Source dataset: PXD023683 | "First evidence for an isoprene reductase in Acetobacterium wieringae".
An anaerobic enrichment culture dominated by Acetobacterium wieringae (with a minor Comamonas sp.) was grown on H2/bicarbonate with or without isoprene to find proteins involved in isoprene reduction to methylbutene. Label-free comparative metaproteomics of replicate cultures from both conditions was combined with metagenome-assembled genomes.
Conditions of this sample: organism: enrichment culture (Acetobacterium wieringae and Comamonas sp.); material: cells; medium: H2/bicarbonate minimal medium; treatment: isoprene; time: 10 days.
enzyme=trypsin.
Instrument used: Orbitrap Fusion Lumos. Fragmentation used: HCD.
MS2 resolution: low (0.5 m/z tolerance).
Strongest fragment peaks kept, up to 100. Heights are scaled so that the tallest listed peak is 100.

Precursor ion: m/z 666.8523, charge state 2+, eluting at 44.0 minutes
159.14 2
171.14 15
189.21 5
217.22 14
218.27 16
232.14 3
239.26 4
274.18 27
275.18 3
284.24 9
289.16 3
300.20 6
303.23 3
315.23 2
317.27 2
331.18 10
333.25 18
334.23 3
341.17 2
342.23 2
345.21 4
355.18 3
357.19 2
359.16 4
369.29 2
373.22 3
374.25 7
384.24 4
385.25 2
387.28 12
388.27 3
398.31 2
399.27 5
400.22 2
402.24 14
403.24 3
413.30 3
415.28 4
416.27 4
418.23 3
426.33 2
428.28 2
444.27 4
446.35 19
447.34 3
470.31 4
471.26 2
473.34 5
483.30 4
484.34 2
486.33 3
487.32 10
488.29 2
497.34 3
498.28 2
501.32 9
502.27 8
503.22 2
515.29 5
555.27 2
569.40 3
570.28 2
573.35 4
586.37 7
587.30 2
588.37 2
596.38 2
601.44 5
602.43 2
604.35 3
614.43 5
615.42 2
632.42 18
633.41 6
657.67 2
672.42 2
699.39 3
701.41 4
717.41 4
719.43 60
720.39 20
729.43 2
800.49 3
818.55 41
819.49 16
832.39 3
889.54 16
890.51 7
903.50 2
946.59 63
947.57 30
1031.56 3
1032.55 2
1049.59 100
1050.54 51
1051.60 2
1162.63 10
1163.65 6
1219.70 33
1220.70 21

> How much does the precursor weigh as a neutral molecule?
1331.690 Da, where the mass equals 2 times (m/z − 1.00728).

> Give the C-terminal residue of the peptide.
K = lysine.

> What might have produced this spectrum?
1. LGLCGAVSWLDAK (99%)

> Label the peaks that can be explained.
immonium W 159.14; b2 171.14; y2 218.27; b3 284.24; y3-18 315.23; y3 333.25; b4-18 369.29; b4 387.28; b4 M+1 388.27; a5 416.27; b5-18 426.33; y4-18 428.28; b5 444.27; y4 446.35; y4 M+1 447.34; a6 487.32; b6-18 497.34; b6 515.29; a7 586.37; b7-18 596.38; y5 632.42; y5 M+1 633.41; y6 719.43; y6 M+1 720.39; y7-18 800.49; y7 818.55; y7 M+1 819.49; y8 889.54; y8 M+1 890.51; y9 946.59; y9 M+1 947.57; y10-18 1031.56; y10 1049.59; y10 M+1 1050.54; y11 1162.63; y11 M+1 1163.65; y12 1219.70; y12 M+1 1220.70

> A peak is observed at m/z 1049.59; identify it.
m/z 1049.59 is labelled y10, which refers to the last 10 residues (CGAVSWLDAK), charge 1+.

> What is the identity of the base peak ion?
m/z 1049.59 is y10: the last 10 residues (CGAVSWLDAK), charge 1+.